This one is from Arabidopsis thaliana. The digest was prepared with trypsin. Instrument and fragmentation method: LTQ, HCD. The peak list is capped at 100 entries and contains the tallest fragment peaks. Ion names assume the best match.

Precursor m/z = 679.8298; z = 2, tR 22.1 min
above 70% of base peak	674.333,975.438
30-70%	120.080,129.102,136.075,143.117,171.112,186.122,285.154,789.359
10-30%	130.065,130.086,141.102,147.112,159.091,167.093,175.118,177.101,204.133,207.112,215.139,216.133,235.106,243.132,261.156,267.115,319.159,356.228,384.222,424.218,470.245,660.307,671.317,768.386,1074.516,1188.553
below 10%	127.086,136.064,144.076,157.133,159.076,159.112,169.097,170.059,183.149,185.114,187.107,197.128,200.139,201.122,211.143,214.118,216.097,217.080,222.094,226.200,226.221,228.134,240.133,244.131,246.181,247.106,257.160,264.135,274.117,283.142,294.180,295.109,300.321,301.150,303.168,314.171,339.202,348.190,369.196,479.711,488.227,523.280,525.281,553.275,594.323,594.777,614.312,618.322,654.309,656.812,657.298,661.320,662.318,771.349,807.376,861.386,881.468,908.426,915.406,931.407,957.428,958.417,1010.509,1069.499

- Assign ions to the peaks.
  120.080 is Imm-F, 143.117 is a(2), 159.091 is Imm-W, 171.112 is b(2), 175.118 is y(1), 186.122 is int. NV-CO, 200.139 is int. LN-CO, 214.118 is int. NV, 228.134 is int. LN, 257.160 is a(3), 285.154 is b(3), 356.228 is a(4), 369.196 is y(2), 384.222 is b(4), 470.245 is y(3), 479.711 is y(7)-NH3++, 488.227 is y(7)++, 553.275 is b(5)-NH3, 594.777 is y(9)++, 671.317 is prec-NH3++, 674.333 is y(5), 771.349 is y(6)-H2O, 789.359 is y(6), 957.428 is y(7)-H2O, 958.417 is y(7)-NH3, 975.438 is y(7), 1188.553 is y(9)

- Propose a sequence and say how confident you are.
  {"GLNVWDGFTH[Carbamidomethyl]R": "90%"}

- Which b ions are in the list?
  b2, b3 and b4.

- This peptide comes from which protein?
  Putative myrosinase 3 (TGG3, Q3E8E5), residues 56 to 66; the same sequence is also encoded elsewhere (other genes: 9).

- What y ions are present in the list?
  y1, y2, y3, y5, y6, y7 and y9.